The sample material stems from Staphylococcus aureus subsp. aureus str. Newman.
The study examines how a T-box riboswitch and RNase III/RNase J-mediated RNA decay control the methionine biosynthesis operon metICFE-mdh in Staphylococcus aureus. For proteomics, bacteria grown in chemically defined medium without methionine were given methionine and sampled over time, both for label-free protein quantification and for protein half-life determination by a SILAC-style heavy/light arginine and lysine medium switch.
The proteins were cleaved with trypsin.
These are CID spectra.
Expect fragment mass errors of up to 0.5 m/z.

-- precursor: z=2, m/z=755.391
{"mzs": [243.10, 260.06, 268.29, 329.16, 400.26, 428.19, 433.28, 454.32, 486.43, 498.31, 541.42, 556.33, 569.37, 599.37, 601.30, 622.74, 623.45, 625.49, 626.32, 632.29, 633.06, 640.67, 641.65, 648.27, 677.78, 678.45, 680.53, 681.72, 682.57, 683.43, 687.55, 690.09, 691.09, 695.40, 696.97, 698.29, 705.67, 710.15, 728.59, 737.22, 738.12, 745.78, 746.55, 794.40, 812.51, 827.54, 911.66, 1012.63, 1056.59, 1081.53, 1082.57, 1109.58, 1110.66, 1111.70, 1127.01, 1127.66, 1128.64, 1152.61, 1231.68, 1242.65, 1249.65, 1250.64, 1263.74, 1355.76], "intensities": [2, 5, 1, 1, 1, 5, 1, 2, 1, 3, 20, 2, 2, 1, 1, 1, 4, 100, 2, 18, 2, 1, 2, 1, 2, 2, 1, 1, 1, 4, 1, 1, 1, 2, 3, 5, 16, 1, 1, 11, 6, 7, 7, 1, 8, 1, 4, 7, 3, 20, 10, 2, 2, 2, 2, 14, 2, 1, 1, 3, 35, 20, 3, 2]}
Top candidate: VFK(+8)DTVENDGEIK(+8), 99%
Formula: C53[13C]12H104N12[15N]4O24 | Calculated mass: 1508.7693 Da | Intensity explained: 25% | Backbone bonds with an ion: 10 of 12 | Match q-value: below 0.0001 | From protein: Aspartate--tRNA ligase (aspS, A6QHH2) | Measured neutral mass: 1508.767 Da | Residues the ladder does not order: N8-D9, G10-E11
Matched peaks:
ion	m/z
y11++	632.29
y12++	705.67
y10	1127.66
y7	812.51
y9	1012.63
y8	911.66
y6	683.43
y11-H2O++	623.45
b11	1242.65
y11	1263.74
b4	498.31
b9	1056.59
y12-H2O++	696.97
y4	454.32
b12	1355.76
y10 iso1	1128.64
b7	827.54